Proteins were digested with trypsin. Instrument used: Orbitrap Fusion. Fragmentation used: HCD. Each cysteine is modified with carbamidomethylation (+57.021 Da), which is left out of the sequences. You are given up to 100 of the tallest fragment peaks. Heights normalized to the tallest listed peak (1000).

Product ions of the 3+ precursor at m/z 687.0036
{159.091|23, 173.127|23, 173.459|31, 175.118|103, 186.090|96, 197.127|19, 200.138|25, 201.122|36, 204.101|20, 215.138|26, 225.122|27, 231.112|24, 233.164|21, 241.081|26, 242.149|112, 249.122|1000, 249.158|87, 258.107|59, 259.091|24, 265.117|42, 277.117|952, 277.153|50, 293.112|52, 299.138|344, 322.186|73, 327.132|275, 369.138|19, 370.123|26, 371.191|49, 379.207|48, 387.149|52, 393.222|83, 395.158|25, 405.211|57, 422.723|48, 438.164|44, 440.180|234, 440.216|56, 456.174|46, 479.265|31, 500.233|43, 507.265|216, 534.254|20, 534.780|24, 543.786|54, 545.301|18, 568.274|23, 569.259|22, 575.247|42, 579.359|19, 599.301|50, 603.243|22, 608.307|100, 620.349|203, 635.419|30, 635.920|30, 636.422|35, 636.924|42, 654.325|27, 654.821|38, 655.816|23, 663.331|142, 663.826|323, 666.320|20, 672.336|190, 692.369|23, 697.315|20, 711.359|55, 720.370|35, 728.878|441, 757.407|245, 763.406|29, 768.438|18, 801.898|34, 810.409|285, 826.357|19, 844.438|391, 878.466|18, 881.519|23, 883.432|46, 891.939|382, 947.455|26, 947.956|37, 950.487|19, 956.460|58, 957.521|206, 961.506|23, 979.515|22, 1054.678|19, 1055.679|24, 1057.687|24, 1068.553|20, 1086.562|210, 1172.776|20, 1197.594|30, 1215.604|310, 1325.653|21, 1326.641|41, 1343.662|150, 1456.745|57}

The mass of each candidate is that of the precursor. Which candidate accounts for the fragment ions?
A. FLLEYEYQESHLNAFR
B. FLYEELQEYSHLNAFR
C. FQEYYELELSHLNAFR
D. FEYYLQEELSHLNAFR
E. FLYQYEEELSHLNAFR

Choose D, FEYYLQEELSHLNAFR. Matched b and y fragment ions: 11 for A, 10 for B, 14 for C, 25 for D and 16 for E.

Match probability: 0.99
What each peak is:
173.127,LS-CO internal
175.118,y1
201.122,LS internal
241.081,EE-H2O internal
242.149,LQ internal
249.122,a2
249.158,YL-CO internal
258.107,QE internal
259.091,EE internal
265.117,EY-CO internal
277.117,b2
277.153,YL internal
293.112,EY internal
299.138,YY-CO internal
322.186,y2
327.132,YY internal
369.138,QEE-H2O internal
371.191,LQE internal
379.207,y6²⁺
387.149,QEE internal
393.222,y3
405.211,YLQ internal
422.723,y7²⁺
438.164,EYY-H2O internal
440.180,b3
440.216,YYL internal
456.174,EYY internal
479.265,y8²⁺
500.233,LQEE internal
507.265,y4
534.254,YLQE internal
534.780,y9-H2O²⁺
543.786,y9²⁺
568.274,YYLQ internal
569.259,EYYL internal
575.247,a4
599.301,y10-H2O²⁺
603.243,b4
608.307,y10²⁺
620.349,y5
663.331,y11-H2O²⁺
663.826,y11-NH3²⁺
672.336,y11²⁺
720.370,y12-NH3²⁺
728.878,y12²⁺
757.407,y6
801.898,y13-NH3²⁺
810.409,y13²⁺
844.438,y7
883.432,y14-NH3²⁺
891.939,y14²⁺
947.455,y15-H2O²⁺
947.956,y15-NH3²⁺
956.460,y15²⁺
957.521,y8
1068.553,y9-H2O
1086.562,y9
1197.594,y10-H2O
1215.604,y10
1325.653,y11-H2O
1326.641,y11-NH3
1343.662,y11
1456.745,y12